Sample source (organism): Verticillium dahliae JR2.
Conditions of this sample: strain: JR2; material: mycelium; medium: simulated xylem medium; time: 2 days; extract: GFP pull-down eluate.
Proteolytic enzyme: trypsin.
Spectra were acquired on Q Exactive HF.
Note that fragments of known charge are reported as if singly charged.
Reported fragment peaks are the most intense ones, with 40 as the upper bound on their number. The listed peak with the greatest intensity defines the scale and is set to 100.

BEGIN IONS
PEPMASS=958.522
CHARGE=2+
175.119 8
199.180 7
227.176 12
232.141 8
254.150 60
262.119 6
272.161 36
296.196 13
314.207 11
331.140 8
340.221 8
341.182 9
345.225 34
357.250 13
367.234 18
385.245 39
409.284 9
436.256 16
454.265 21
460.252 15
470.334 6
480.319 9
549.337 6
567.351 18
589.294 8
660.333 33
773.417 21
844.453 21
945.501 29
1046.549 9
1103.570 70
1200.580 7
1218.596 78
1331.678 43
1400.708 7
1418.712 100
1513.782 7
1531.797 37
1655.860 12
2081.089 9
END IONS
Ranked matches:
- ASILLSLDGTTAIAEDIGR (confidence 0.99)
Modifications: none
Elemental formula: C82H142N22O30
Matched intensity: 87%
Cleavages seen: 16 of 18
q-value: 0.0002
Species: Verticillium dahliae
Stretches of unproven order: A1-I3
Fragment annotation:
y1	175.119
int. IL-CO	199.180
int. IL	227.176
y2	232.141
b3-H2O	254.150
b3	272.161
int. SIL-H2O	296.196
int. SIL	314.207
y3	345.225
a4	357.250
b4-H2O	367.234
b4	385.245
y4	460.252
b5-H2O	480.319
b6-H2O	567.351
y5	589.294
y6	660.333
y7	773.417
y8	844.453
y9	945.501
y10	1046.549
y11	1103.570
y12-H2O	1200.580
y12	1218.596
y13	1331.678
y14-H2O	1400.708
y14	1418.712
y15-H2O	1513.782
y15	1531.797